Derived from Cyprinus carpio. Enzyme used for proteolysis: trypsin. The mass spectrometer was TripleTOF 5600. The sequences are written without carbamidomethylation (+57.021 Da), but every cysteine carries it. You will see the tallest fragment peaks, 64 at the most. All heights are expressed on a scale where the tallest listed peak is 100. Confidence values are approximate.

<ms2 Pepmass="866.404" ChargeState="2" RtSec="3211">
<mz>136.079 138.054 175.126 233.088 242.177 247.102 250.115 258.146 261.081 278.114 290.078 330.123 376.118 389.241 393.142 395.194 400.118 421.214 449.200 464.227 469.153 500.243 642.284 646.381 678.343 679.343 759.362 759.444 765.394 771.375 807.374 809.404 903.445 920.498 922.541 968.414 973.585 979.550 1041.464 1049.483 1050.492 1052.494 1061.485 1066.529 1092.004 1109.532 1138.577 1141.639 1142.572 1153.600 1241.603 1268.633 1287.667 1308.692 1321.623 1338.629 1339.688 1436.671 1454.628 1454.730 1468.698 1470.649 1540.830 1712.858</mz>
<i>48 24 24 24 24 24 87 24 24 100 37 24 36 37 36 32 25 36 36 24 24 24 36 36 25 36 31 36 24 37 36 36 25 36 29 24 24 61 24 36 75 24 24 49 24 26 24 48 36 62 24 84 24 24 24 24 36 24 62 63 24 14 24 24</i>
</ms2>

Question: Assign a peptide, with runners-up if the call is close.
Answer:
1. NYDADSSGYISAVELK - 0.98

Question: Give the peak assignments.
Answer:
Imm-Y: 136.079
a2: 250.115
internal SAV: 258.146
b2: 278.114
b3-NH3: 376.118
y3: 389.241
b3: 393.142
y6: 646.381
y8: 922.541
y9: 979.550
y11: 1153.600
y12: 1268.633
y13: 1339.688
y14-H2O: 1436.671
b14-H2O: 1454.628

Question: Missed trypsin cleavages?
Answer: No missed cleavages.

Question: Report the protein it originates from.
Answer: Secretagogin (A0A8C2A172), residues 112 to 127 (not unique: other genes encoding it, 4).

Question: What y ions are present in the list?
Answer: y3, y6, y8, y9, y11, y12 and y13.

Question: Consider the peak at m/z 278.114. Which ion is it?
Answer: The ion observed at m/z 278.114 is b2. It represents the first 2 residues (NY), charge 1+.